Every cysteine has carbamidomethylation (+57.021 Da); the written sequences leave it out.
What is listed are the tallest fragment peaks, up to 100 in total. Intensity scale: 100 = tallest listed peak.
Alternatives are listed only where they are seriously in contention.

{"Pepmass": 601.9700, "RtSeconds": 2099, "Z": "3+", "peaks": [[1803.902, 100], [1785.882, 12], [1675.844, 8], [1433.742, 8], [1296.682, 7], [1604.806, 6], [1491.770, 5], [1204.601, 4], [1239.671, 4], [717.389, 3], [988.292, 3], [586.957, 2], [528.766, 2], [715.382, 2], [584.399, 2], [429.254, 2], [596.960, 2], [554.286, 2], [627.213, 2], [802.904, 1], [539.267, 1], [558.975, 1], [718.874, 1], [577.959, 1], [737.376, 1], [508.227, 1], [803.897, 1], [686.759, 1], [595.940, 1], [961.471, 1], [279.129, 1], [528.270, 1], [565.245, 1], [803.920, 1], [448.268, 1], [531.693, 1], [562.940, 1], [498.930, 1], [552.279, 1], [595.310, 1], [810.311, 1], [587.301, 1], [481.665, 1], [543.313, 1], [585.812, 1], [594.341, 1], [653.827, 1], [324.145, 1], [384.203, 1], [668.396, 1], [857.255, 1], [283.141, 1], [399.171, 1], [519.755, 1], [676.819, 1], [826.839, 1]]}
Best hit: GAANGHGALPHYRPTER
ID confidence: moderate
Observed mass: 1802.888 Da
Peak annotations: 508.227 (b6); 519.755 (y8-NH3++); 528.270 (y8++); 565.245 (b7); 737.376 (y13-NH3++); 802.904 (y14++); 1239.671 (y10); 1296.682 (y11); 1433.742 (y12); 1604.806 (y14); 1675.844 (y15); 1803.902 (prec)

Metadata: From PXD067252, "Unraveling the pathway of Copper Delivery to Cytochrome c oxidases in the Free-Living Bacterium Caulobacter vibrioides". Sample from Caulobacter vibrioides NA1000. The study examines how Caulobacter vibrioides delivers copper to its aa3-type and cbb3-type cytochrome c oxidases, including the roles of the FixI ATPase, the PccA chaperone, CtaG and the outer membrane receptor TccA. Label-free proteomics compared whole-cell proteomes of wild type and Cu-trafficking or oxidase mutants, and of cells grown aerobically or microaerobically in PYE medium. The proteins underwent trypsin digestion. Note that the instrument was timsTOF Pro.